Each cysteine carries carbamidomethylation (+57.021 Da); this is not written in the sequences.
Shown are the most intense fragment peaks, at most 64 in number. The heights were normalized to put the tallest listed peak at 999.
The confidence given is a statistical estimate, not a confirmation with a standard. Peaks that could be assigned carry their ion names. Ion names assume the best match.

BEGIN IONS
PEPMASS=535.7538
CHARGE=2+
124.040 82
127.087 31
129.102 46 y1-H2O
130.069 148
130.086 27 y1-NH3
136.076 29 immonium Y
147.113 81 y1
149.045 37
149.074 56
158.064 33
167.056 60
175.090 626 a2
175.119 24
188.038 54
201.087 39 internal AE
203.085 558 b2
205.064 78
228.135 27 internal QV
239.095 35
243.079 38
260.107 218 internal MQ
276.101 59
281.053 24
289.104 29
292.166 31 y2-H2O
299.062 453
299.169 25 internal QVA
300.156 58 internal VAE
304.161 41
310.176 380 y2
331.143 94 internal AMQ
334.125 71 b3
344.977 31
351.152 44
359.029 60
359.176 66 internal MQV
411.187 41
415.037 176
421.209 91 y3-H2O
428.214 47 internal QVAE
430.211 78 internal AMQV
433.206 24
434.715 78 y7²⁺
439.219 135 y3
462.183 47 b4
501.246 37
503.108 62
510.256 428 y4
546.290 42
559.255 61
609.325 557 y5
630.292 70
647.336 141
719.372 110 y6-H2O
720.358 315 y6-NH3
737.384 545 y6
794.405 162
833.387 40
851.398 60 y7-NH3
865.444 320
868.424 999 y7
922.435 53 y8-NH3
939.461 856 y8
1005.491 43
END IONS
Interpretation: MAMQVAEYK
How sure: confident
Alternatives: none close
Modifications: none
Theoretical neutral mass: 1069.4936 Da
Precursor error: -0.6 ppm
From protein: Atlastin-like isoform X1 (LOC113501762, A0A7E5WDP5)
Neutral mass: 1069.493 Da
Residues the ladder does not order: none

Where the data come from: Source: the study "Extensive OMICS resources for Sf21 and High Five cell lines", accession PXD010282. Species listed for the study: Spodoptera frugiperda and Trichoplusia ni. Sample conditions: strain: High Five; material: cells; extract: tryptic peptides, high pH reversed-phase prefractionated; method: MaxQuant Andromeda peak list, HCD FTMS. Protein cleavage by trypsin. The software merged each recognised isotope cluster into one peak at charge 1.